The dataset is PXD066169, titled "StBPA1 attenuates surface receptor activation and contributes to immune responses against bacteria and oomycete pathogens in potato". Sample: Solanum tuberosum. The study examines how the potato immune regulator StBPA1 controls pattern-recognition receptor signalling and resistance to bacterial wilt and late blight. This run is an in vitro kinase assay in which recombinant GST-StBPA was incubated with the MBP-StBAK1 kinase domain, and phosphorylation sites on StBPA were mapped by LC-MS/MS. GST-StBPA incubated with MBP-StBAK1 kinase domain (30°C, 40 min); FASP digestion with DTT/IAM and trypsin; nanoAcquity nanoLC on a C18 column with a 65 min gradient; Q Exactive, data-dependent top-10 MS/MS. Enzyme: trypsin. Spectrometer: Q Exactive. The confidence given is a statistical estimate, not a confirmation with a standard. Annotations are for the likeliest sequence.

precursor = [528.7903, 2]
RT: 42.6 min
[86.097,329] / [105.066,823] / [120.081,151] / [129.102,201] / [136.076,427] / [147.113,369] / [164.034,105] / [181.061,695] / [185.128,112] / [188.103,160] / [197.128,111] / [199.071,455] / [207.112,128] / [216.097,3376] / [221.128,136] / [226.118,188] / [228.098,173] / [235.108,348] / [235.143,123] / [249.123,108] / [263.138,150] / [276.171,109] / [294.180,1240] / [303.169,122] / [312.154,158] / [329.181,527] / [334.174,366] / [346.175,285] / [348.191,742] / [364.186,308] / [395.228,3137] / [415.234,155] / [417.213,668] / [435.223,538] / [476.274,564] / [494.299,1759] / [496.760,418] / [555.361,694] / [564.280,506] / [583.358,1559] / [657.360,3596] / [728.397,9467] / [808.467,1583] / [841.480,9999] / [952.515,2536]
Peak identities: y1 +K (147.113), y2 +F (294.180), y3 +T (395.228), y4 +V (494.299), y5 +Y (657.360), y6 +A (728.397), y7 +I (841.480), b2 +SQ (216.097), b3 +I (329.181), y1-H2O (129.102), y2-H2O (276.171), y8-NH3 (952.515), b2-NH3 (199.071), b3-NH3 (312.154), a2 (188.103), int. IA (185.128), int. AY-CO (207.112), int. TF-CO (221.128), int. AY (235.108), int. YV-CO (235.143), int. TF (249.123), int. YV (263.138), int. AYV (334.174), int. YVT-H2O (346.175), int. IAY (348.191), int. YVT (364.186), int. AYVT (435.223), imm L/I (86.097), imm F (120.081), imm Y (136.076)
Top hit: SQIAYVTFK (prob. 99%)
Modifications: none | Precursor mass error: +0.9 ppm | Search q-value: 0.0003 | Protein: RRM domain-containing protein (KY290_018195, A0ABQ7VDH4) | Protein positions: 42-50